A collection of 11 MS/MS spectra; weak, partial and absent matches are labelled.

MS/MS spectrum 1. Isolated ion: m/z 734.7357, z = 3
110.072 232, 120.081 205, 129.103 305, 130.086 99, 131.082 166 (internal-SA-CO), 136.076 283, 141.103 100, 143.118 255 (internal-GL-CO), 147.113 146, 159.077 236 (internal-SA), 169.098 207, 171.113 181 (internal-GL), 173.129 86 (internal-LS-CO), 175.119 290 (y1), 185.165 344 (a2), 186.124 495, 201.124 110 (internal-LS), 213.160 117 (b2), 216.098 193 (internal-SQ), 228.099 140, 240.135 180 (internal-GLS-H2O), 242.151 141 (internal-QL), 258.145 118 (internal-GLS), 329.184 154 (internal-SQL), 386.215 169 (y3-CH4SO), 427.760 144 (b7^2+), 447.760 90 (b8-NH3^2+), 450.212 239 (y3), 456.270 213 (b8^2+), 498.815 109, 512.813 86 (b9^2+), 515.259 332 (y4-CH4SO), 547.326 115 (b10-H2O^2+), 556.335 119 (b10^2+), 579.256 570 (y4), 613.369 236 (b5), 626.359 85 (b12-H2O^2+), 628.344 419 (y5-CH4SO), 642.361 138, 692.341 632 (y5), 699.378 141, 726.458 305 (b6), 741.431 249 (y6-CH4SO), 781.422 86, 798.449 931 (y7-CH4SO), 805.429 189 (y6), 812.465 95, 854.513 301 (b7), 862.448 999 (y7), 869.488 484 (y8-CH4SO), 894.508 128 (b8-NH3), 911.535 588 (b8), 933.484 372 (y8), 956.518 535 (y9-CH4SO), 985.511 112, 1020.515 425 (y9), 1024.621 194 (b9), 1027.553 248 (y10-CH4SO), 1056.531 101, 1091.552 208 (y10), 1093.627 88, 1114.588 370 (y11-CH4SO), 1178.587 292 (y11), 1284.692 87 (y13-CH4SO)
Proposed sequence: LVK[Carbamidomethyl]SQLQGLSASAGLLEQM[Oxidation]R
Probability: 70%

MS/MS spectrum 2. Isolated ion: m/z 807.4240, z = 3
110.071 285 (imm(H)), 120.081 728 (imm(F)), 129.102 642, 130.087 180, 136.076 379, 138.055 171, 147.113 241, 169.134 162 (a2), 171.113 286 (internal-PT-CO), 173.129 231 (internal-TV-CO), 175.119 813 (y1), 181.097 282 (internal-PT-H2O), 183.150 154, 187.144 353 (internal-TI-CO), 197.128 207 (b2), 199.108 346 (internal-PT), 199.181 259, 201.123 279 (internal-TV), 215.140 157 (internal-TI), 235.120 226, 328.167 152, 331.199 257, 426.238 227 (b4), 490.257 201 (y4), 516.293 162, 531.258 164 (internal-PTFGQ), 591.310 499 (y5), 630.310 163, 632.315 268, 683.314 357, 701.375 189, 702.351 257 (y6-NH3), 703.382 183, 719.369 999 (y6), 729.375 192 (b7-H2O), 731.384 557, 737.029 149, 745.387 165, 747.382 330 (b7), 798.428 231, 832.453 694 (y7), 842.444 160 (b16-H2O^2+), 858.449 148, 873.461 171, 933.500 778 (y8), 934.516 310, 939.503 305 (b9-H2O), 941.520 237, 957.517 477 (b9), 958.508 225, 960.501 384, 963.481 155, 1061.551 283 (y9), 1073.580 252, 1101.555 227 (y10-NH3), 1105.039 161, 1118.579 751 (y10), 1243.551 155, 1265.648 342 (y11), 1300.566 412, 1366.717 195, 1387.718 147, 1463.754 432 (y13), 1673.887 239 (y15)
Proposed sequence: VPTQP[Oxidation]HAPIPTFGQTIQTTVDR
Probability: 25%
Close rivals: VPTQPH[Oxidation]APIPTFGQTIQTTVDR (25%); VPTQPHAP[Oxidation]IPTFGQTIQTTVDR (20%)
The peaks do not settle the modification site.

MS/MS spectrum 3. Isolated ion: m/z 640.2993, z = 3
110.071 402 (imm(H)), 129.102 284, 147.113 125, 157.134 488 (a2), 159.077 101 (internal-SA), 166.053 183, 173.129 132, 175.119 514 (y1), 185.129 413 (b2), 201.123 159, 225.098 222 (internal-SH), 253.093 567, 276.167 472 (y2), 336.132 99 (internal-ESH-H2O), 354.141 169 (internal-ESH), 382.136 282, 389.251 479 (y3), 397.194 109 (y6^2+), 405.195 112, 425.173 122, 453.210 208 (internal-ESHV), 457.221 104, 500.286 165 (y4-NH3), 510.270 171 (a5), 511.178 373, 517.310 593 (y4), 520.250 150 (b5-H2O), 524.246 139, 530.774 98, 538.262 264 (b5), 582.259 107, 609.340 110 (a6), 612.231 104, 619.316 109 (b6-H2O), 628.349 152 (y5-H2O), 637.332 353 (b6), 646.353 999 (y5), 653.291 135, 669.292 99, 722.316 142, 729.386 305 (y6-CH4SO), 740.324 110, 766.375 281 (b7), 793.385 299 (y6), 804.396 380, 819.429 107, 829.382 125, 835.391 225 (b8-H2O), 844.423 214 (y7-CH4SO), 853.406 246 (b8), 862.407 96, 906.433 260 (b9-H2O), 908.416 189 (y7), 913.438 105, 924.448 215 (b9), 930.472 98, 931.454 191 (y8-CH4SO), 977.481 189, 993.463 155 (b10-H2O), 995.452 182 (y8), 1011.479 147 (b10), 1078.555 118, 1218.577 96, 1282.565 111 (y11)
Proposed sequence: LAESHVESASN[Deamidated]M[Oxidation]EQLTR
Probability: 99%
Precursor error: +1.2 ppm; Bonds covered: 13 of 16; Residues whose order the peaks leave open: L1-A2, E3-H5

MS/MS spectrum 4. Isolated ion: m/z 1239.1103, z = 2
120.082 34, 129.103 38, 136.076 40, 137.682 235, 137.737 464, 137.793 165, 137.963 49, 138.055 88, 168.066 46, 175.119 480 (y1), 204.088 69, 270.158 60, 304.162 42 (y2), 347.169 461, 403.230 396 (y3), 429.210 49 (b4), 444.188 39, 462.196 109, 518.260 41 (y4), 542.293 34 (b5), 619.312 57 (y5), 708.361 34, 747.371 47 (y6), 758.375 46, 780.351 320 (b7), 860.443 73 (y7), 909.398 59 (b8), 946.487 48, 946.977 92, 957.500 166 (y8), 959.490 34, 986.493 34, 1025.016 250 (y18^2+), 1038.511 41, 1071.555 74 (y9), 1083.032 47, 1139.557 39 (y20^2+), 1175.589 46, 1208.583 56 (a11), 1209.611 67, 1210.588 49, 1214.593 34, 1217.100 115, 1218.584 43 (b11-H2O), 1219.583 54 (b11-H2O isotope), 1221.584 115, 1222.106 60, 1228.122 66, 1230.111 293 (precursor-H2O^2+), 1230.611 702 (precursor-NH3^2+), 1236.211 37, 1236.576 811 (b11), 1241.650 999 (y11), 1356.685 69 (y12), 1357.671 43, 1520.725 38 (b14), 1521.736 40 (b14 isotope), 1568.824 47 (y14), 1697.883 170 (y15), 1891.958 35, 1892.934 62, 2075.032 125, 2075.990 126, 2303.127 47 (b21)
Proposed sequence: KANDITDEVLDGLNPIQTDVER and a sodium ion in place of a proton (+21.982 Da), position not fixed by the fragments
Probability: 90%

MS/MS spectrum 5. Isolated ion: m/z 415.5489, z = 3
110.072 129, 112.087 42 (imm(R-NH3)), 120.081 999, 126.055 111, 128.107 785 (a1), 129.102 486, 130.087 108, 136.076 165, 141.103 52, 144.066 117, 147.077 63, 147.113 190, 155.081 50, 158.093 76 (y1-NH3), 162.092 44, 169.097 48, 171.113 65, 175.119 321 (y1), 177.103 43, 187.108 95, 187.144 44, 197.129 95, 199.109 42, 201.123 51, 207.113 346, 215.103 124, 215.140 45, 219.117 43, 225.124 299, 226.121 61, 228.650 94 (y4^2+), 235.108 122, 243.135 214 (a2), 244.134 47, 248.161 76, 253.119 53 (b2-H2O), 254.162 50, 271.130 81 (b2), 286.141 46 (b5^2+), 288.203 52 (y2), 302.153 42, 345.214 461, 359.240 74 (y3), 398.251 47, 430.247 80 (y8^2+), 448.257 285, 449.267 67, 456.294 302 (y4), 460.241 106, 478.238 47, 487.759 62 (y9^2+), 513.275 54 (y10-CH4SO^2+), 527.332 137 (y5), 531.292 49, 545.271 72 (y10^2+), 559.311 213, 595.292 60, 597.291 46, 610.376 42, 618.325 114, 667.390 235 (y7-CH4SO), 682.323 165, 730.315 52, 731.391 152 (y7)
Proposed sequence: [Acetyl]-IDDKGM[Oxidation]APALR
Probability: 85%
Precursor error: +1.4 ppm; Bonds covered: 10 of 10; Residues whose order the peaks leave open: none

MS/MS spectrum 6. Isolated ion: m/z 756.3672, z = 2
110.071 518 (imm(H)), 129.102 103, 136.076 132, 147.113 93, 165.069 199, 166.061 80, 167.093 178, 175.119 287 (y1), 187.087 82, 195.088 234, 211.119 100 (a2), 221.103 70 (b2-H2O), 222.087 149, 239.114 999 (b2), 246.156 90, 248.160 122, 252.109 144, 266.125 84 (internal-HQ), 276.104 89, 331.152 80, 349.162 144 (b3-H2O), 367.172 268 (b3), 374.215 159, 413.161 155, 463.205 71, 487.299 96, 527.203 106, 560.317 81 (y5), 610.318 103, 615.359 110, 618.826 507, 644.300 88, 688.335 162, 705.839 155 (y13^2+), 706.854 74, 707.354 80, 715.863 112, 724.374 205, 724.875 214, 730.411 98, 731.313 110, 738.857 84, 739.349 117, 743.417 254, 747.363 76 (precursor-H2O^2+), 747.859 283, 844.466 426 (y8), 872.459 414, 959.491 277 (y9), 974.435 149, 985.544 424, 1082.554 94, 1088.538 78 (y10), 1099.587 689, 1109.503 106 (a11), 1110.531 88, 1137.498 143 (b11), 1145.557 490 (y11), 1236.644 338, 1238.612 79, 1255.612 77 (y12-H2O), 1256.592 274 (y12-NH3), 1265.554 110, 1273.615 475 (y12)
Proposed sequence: THQGEN[Deamidated]NGLANSIR
Probability: 95%
Precursor error: +4.9 ppm; Bonds covered: 9 of 13; Residues whose order the peaks leave open: N7-L9, A10-N11, S12-I13

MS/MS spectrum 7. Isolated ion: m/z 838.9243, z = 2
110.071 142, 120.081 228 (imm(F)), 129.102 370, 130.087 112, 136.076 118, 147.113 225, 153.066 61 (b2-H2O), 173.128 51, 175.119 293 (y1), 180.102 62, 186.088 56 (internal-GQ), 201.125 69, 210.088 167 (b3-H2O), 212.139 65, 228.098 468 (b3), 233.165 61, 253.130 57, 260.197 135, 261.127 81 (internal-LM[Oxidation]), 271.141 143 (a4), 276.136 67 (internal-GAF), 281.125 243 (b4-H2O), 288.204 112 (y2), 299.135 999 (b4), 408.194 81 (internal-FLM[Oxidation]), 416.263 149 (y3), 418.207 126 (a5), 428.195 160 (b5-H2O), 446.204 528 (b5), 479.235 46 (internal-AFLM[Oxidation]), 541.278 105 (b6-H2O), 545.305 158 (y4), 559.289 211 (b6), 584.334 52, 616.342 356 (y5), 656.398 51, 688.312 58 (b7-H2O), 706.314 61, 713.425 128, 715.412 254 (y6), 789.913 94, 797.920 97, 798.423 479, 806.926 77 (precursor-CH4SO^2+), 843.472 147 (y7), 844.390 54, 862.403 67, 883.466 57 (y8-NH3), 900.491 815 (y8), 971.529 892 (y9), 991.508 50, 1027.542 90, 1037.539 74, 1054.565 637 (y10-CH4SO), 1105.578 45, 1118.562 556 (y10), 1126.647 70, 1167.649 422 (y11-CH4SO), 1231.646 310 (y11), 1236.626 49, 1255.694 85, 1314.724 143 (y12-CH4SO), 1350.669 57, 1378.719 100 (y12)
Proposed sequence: [Acetyl]-AGGAFLM[Oxidation]AGQVAEQLR
Probability: 55%

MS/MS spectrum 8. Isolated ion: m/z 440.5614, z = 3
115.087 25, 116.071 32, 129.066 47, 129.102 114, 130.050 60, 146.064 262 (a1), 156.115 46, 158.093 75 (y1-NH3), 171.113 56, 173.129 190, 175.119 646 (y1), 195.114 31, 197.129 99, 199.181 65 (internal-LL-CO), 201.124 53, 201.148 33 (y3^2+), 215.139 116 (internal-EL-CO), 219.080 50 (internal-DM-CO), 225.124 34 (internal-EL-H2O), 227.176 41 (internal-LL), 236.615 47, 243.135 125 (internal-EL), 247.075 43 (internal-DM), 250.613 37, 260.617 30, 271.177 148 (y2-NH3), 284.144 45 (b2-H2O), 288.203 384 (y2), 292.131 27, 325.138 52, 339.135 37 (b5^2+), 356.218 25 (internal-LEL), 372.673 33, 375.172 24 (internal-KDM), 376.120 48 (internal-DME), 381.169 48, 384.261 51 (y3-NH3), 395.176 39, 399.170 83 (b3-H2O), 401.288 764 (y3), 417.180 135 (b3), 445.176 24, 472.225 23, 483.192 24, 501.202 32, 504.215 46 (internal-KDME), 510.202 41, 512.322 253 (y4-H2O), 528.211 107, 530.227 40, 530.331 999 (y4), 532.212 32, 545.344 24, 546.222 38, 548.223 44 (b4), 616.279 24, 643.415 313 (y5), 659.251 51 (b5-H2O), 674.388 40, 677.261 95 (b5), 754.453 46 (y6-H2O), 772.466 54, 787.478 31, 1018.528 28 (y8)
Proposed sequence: [Acetyl]-MKDMELELLR
Probability: 90%
Precursor error: -0.1 ppm; Bonds covered: 8 of 9; Residues whose order the peaks leave open: M1-K2

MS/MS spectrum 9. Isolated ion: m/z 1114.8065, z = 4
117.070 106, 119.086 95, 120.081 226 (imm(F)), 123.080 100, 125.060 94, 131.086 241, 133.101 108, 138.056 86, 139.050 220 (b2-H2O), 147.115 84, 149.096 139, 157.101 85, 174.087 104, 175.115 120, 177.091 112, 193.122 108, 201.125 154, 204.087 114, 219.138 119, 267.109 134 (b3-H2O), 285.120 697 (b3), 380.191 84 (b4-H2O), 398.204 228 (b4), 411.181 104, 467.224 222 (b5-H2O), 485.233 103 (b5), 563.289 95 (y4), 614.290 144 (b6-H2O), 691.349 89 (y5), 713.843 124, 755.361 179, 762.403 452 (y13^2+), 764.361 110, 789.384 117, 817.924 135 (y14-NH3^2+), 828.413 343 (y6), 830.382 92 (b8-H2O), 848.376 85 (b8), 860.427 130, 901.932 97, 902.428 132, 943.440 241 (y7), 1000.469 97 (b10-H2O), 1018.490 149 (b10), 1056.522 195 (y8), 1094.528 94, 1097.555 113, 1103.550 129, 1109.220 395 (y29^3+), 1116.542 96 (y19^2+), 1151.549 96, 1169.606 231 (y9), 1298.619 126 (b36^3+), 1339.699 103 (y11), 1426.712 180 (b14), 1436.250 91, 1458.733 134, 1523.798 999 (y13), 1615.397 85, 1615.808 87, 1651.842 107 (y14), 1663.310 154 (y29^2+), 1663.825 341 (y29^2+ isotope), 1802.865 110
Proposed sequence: [Acetyl]-GGQLSFTDLGLPPTDHLQASFGFQTFQPSGILLDHQTWTR
Probability: 35%

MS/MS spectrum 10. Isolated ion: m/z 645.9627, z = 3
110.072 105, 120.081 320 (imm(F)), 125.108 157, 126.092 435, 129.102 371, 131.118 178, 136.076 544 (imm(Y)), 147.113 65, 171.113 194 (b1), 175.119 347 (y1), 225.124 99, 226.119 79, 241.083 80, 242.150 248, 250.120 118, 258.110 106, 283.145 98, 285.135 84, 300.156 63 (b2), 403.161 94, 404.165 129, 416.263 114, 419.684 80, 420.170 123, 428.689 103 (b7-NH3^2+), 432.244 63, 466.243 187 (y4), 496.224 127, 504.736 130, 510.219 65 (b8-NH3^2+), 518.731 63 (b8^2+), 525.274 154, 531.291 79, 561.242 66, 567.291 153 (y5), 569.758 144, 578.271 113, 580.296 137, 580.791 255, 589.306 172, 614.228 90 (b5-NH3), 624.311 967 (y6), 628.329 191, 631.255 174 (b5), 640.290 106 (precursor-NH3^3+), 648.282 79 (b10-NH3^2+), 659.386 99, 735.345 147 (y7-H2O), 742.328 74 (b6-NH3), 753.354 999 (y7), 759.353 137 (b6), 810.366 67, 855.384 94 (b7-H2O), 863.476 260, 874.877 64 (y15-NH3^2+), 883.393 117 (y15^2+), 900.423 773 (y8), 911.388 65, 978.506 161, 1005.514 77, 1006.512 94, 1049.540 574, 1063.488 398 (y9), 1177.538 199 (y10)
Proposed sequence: [Acetyl]-KEESDKNYFEGTGYAR
Probability: 90%
Precursor error: +0.8 ppm; Bonds covered: 11 of 15; Residues whose order the peaks leave open: E3-D5, G13-A15

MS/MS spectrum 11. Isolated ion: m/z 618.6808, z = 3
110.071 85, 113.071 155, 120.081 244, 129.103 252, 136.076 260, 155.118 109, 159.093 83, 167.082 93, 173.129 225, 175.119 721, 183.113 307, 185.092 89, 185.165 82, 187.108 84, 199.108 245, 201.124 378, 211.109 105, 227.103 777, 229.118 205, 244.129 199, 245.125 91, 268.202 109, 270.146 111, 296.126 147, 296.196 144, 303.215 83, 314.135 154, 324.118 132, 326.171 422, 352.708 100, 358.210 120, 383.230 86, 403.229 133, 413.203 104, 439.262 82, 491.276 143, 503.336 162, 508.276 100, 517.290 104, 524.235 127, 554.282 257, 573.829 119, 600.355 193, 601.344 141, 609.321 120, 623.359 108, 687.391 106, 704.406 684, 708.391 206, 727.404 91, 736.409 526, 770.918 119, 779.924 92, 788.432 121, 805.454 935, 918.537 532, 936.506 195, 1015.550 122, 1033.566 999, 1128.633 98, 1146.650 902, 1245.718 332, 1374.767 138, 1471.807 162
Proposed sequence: no peptide assigned

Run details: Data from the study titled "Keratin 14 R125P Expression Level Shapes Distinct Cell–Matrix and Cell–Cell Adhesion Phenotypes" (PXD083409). Taxon: Homo sapiens. The proteins had been digested by trypsin. Instrument for these spectra: Q Exactive HF.